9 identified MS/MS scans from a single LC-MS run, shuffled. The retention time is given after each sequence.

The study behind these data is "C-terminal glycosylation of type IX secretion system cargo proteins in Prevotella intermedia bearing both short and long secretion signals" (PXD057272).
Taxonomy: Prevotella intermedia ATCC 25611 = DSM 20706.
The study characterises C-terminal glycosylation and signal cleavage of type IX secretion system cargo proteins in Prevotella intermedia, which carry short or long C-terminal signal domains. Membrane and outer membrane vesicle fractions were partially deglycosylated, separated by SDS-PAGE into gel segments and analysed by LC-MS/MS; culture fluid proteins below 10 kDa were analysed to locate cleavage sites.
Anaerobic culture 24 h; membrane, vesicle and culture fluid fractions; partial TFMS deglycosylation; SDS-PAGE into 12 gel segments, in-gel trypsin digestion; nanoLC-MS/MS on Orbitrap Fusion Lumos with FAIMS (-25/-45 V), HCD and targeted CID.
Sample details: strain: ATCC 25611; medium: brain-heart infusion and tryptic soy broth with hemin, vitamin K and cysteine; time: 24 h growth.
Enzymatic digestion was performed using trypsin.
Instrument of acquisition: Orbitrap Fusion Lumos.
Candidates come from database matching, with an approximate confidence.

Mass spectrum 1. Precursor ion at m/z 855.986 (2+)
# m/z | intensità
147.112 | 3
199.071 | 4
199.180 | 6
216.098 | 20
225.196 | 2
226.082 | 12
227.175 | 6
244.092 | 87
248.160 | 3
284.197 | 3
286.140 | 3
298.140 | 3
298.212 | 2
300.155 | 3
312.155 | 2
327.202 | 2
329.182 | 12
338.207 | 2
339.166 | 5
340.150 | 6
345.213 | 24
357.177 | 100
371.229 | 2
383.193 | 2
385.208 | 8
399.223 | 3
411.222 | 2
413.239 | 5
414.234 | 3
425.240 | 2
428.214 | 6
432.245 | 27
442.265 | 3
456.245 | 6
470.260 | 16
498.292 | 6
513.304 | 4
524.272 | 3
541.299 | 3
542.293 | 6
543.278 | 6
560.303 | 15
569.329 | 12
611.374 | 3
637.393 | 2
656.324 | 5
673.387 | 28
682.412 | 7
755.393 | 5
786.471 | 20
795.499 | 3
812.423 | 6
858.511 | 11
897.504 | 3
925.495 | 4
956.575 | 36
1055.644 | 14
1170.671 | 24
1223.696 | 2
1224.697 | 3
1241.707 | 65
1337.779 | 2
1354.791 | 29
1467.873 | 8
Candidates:
- NELIADVVALLQSPTK	99%
Peak identities: [(147.112, "y1"), (199.180, "int(LI-CO)"), (216.098, "a2"), (226.082, "b2-H2O"), (227.175, "int(LI)"), (244.092, "b2"), (248.160, "y2"), (284.197, "int(VAL)"), (286.140, "int(ADV)"), (298.212, "int(LIA)"), (300.155, "int(IAD)"), (327.202, "y3-H2O"), (329.182, "a3"), (339.166, "b3-H2O"), (340.150, "b3-NH3"), (345.213, "y3"), (357.177, "b3"), (385.208, "int(ADVV)"), (399.223, "int(IADV)"), (413.239, "int(LIAD)"), (414.234, "y4-H2O"), (432.245, "y4"), (442.265, "a4"), (470.260, "b4"), (513.304, "a5"), (524.272, "b5-NH3"), (541.299, "b5"), (542.293, "y5-H2O"), (543.278, "y5-NH3"), (560.303, "y5"), (656.324, "b6"), (673.387, "y6"), (755.393, "b7"), (786.471, "y7"), (897.504, "a9"), (925.495, "b9"), (956.575, "y9"), (1055.644, "y10"), (1170.671, "y11"), (1223.696, "y12-H2O"), (1224.697, "y12-H2O+i"), (1241.707, "y12"), (1354.791, "y13"), (1467.873, "y14")]
Recorded at 61.4 min

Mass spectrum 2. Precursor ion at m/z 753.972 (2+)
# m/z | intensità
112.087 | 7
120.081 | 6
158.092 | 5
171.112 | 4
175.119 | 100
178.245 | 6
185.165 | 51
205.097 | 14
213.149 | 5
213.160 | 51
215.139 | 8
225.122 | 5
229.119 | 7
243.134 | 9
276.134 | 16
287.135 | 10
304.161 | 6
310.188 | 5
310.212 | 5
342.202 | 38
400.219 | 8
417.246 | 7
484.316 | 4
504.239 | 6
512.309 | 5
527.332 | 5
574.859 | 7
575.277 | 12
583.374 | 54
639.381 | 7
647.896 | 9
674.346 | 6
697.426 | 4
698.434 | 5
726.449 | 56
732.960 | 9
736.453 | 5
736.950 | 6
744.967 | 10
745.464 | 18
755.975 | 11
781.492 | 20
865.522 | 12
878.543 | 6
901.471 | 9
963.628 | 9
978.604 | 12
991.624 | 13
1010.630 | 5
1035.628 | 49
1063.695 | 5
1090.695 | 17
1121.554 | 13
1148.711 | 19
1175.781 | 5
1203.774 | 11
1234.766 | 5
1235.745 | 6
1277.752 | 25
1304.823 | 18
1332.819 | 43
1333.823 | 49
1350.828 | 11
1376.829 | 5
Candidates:
- LVELGLRPIVLER	99%
Peak identities: [(112.087, "imm(R-NH3)"), (158.092, "y1-NH3"), (171.112, "int(LG)"), (175.119, "y1"), (185.165, "a2"), (213.160, "b2"), (215.139, "int(EL-CO)"), (225.122, "int(EL-H2O)"), (229.119, "int(VE)"), (243.134, "int(EL)"), (287.135, "y2-NH3"), (304.161, "y2"), (310.212, "int(PIV)"), (342.202, "b3"), (400.219, "y3-NH3"), (417.246, "y3"), (484.316, "a5"), (512.309, "b5"), (574.859, "y10-NH3^2"), (583.374, "y10^2"), (639.381, "y11-NH3^2"), (647.896, "y11^2"), (697.426, "y12^2"), (726.449, "y6"), (744.967, "prec-H2O^2"), (745.464, "prec-NH3^2"), (781.492, "b7"), (865.522, "y7-NH3"), (878.543, "b8"), (963.628, "a9"), (978.604, "y8-NH3"), (991.624, "b9"), (1035.628, "y9-NH3"), (1090.695, "b10"), (1148.711, "y10-NH3"), (1175.781, "a11"), (1203.774, "b11"), (1277.752, "y11-NH3"), (1304.823, "a12"), (1332.819, "b12"), (1333.823, "b12+i"), (1376.829, "y12-NH3")]
Recorded at 42.9 min

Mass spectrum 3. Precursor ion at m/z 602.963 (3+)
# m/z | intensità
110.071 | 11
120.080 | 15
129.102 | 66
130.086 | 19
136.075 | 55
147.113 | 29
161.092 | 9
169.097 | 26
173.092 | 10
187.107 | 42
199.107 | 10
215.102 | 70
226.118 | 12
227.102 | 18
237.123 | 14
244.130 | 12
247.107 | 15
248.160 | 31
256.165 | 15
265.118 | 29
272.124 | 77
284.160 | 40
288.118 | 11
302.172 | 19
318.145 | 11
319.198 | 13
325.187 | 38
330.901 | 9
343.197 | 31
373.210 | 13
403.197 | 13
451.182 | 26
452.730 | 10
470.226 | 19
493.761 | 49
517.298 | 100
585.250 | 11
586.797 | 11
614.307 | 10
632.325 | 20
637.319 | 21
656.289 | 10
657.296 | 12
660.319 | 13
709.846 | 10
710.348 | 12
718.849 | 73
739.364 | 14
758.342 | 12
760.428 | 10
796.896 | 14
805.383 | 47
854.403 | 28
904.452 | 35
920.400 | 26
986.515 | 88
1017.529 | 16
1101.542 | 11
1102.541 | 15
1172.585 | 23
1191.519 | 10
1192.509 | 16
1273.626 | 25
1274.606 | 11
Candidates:
- VDGVYTADPEKDPTATK	99%
Peak identities: [(129.102, "y1-H2O"), (130.086, "y1-NH3"), (136.075, "imm(Y)"), (147.113, "y1"), (173.092, "int(TA)"), (187.107, "a2"), (199.107, "int(PT)"), (215.102, "b2"), (227.102, "int(PE)"), (237.123, "int(YT-CO)"), (244.130, "a3"), (247.107, "int(YT-H2O)"), (248.160, "y2"), (265.118, "int(YT)"), (272.124, "b3"), (288.118, "int(TAD)"), (302.172, "y3-NH3"), (319.198, "y3"), (451.182, "int(YTAD)"), (470.226, "int(DPEK)"), (493.761, "y9^2"), (517.298, "y5"), (586.797, "y11^2"), (632.325, "y6"), (637.319, "y12^2"), (709.846, "y13-H2O^2"), (710.348, "y13-H2O^2+i"), (718.849, "y13^2"), (796.896, "y15^2"), (854.403, "y16^2"), (986.515, "y9"), (1101.542, "y10"), (1172.585, "y11"), (1273.626, "y12")]
Recorded at 26.2 min

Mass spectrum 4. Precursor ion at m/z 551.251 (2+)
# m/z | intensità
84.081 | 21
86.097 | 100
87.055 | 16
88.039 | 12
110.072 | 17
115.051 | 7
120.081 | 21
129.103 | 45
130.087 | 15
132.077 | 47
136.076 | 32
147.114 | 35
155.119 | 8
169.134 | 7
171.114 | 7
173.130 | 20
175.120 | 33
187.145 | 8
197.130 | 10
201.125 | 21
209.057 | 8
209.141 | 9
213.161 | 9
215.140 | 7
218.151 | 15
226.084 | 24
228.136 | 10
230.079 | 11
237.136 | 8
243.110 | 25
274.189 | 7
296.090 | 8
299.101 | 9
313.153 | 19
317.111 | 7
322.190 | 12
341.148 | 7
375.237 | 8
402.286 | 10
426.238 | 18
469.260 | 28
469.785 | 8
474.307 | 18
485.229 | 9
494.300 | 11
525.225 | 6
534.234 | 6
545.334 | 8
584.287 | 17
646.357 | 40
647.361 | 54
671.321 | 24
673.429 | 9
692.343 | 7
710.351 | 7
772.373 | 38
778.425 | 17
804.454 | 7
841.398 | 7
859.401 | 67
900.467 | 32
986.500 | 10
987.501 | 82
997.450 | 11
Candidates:
- NQSTSDFFR	99%
Peak identities: [(87.055, "a1"), (88.039, "imm(D)"), (120.081, "imm(F)"), (175.120, "y1"), (226.084, "b2-NH3"), (243.110, "b2"), (322.190, "y2"), (469.260, "y3"), (485.229, "y8-H2O^2"), (584.287, "y4"), (671.321, "y5"), (772.373, "y6"), (841.398, "y7-H2O"), (859.401, "y7")]
Recorded at 29.9 min

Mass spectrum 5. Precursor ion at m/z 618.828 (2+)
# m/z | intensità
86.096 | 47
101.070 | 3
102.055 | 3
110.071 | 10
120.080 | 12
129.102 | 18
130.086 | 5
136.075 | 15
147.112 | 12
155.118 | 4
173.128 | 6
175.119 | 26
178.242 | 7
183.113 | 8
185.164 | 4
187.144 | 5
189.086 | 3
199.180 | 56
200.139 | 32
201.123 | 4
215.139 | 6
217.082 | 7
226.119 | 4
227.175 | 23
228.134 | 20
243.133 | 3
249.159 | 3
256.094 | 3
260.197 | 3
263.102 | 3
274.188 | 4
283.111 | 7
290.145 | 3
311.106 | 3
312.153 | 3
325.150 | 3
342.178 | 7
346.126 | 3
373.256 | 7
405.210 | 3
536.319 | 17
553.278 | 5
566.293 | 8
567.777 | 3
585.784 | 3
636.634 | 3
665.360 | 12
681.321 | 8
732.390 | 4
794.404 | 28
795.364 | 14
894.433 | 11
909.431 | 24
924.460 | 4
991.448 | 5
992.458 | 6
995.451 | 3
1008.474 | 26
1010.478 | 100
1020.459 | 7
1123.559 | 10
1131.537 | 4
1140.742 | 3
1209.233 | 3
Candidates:
- LLTDEEYVVR	99%
Peak identities: [(86.096, "imm(L/I)"), (102.055, "imm(E)"), (136.075, "imm(Y)"), (175.119, "y1"), (187.144, "int(LT-CO)"), (189.086, "int(TD-CO)"), (199.180, "a2"), (215.139, "int(LT)"), (217.082, "int(TD)"), (227.175, "b2"), (274.188, "y2"), (346.126, "int(TDE)"), (373.256, "y3"), (536.319, "y4"), (553.278, "y9-H2O^2"), (665.360, "y5"), (794.404, "y6"), (909.431, "y7"), (1010.478, "y8"), (1123.559, "y9")]
Looks chimeric with: NLNVNDYIDR (2+), giving b2 228.134, y2 290.145, b3 342.178, y4 566.293, y5 681.321, y6 795.364, y7 894.433, y8 1008.474
Recorded at 36.1 min

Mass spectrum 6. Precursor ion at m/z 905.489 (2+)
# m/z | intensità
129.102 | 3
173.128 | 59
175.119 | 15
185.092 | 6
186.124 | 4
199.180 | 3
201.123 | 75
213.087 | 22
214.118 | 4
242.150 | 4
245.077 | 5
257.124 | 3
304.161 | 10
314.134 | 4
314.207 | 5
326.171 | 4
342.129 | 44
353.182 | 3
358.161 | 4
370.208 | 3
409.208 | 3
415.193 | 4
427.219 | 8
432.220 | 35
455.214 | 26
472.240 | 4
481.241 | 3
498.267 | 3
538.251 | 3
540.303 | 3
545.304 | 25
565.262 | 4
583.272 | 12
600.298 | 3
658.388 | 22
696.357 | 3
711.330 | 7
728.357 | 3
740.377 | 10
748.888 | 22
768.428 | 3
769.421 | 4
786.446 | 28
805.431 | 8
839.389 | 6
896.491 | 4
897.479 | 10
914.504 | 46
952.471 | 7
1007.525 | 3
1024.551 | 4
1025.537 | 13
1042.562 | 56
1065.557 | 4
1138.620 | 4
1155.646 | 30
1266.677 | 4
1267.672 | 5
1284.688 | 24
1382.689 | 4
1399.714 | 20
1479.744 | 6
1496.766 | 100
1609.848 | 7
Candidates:
- TVLPDELQQQLIQER	99%
Peak identities: [(173.128, "a2"), (175.119, "y1"), (185.092, "int(PD-CO)"), (201.123, "b2"), (213.087, "int(PD)"), (242.150, "int(LQ)"), (245.077, "int(DE)"), (257.124, "int(QQ)"), (304.161, "y2"), (314.207, "b3"), (326.171, "int(LPD)"), (342.129, "int(PDE)"), (358.161, "int(DEL)"), (370.208, "int(LQQ)"), (415.193, "y3-NH3"), (432.220, "y3"), (455.214, "int(LPDE)"), (498.267, "int(LQQQ)"), (545.304, "y4"), (583.272, "int(PDELQ)"), (658.388, "y5"), (711.330, "int(PDELQQ)"), (740.377, "y12-NH3^2"), (748.888, "y12^2"), (769.421, "y6-NH3"), (786.446, "y6"), (805.431, "y13^2"), (896.491, "prec-H2O^2"), (897.479, "y7-NH3"), (914.504, "y7"), (1025.537, "y8-NH3"), (1042.562, "y8"), (1138.620, "y9-NH3"), (1155.646, "y9"), (1266.677, "y10-H2O"), (1267.672, "y10-NH3"), (1284.688, "y10"), (1382.689, "y11-NH3"), (1399.714, "y11"), (1479.744, "y12-NH3"), (1496.766, "y12"), (1609.848, "y13")]
Recorded at 44.4 min

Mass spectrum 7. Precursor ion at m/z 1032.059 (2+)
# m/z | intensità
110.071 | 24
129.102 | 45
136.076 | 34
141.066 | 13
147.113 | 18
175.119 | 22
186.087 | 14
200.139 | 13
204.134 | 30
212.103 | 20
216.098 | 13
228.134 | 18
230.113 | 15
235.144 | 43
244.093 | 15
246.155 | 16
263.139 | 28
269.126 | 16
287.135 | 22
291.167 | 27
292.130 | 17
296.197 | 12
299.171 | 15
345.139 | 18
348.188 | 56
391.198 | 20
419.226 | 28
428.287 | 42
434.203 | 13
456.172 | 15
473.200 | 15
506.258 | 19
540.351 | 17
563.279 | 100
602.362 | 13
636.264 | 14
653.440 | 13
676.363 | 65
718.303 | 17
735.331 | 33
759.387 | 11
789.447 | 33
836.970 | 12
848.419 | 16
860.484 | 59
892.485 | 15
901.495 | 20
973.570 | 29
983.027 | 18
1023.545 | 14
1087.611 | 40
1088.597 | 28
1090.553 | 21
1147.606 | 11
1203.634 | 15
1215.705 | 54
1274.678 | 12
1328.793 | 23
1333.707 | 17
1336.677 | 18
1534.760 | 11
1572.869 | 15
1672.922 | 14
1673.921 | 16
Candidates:
- VYQTNEIKNIALLGSAGSGK	99%
Peak identities: [(129.102, "y1-H2O"), (136.076, "imm(Y)"), (147.113, "y1"), (200.139, "int(NI-CO)"), (204.134, "y2"), (212.103, "int(QT-H2O)"), (216.098, "int(TN)"), (228.134, "int(NI)"), (230.113, "int(QT)"), (235.144, "a2"), (244.093, "int(NE)"), (263.139, "b2"), (291.167, "y3"), (292.130, "int(YQ)"), (299.171, "int(NIA)"), (345.139, "int(TNE)"), (348.188, "y4"), (391.198, "b3"), (419.226, "y5"), (473.200, "int(QTNE)"), (506.258, "y6"), (563.279, "y7"), (676.363, "y8"), (718.303, "b6-NH3"), (735.331, "b6"), (789.447, "y9"), (836.970, "y17^2"), (848.419, "b7"), (860.484, "y10"), (892.485, "y18-NH3^2"), (973.570, "y11"), (1023.545, "prec-NH3^2"), (1087.611, "y12"), (1090.553, "b9"), (1203.634, "b10"), (1215.705, "y13"), (1274.678, "b11"), (1328.793, "y14"), (1672.922, "y17"), (1673.921, "y17+i")]
Recorded at 37.7 min

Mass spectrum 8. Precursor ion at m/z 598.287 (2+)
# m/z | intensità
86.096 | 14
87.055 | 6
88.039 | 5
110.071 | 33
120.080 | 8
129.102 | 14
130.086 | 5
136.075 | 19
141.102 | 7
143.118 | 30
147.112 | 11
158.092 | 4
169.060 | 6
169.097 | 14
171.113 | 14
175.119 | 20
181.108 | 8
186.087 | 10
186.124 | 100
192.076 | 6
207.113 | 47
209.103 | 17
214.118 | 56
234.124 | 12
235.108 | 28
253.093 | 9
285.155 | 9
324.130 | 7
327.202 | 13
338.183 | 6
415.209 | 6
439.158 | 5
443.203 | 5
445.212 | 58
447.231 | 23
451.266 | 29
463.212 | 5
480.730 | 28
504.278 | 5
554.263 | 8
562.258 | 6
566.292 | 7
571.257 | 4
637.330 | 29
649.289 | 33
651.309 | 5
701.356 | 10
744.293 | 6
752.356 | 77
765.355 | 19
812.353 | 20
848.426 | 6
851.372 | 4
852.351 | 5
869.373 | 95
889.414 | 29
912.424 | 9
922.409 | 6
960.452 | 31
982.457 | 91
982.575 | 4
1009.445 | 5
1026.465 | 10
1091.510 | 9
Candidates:
- NVLGYSDANSR	98%
Peak identities: [(86.096, "imm(L/I)"), (87.055, "a1"), (88.039, "imm(D)"), (136.075, "imm(Y)"), (143.118, "int(LG-CO)"), (158.092, "y1-NH3"), (171.113, "int(LG)"), (175.119, "y1"), (186.087, "int(AN)"), (186.124, "a2"), (214.118, "b2"), (327.202, "b3"), (447.231, "y4"), (562.258, "y5"), (649.289, "y6"), (812.353, "y7"), (852.351, "y8-NH3"), (869.373, "y8"), (982.457, "y9")]
Looks chimeric with: SFAHDADLYR (2+), giving b2 235.108, y2 338.183, b4 443.203, y3 451.266, y4 566.292, y5 637.330, b7 744.293, y6 752.356, y7 889.414, y8 960.452
Recorded at 26.9 min

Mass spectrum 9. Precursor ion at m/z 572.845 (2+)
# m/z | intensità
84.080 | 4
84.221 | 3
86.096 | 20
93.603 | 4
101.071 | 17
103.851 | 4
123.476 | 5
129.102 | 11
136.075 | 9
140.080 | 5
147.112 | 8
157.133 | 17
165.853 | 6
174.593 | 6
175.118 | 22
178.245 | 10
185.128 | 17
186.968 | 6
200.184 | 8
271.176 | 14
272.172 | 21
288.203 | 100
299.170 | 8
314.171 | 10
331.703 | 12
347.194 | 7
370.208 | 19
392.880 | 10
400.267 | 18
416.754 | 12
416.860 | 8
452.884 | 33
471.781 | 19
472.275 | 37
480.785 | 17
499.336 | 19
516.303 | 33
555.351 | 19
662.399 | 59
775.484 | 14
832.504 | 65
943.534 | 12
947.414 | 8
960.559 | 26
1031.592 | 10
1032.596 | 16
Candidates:
- IAQGIYVKPR	99%
Peak identities: [(84.080, "imm(K-NH3)"), (86.096, "imm(L/I)"), (101.071, "imm(Q)"), (136.075, "imm(Y)"), (157.133, "a2"), (175.118, "y1"), (185.128, "b2"), (272.172, "y2"), (299.170, "int(QGI)"), (331.703, "y5^2"), (370.208, "b4"), (400.267, "y3"), (416.754, "y7^2"), (472.275, "y8-NH3^2"), (480.785, "y8^2"), (499.336, "y4"), (516.303, "y9^2"), (662.399, "y5"), (775.484, "y6"), (832.504, "y7"), (943.534, "y8-NH3"), (960.559, "y8"), (1031.592, "y9")]
Recorded at 24.7 min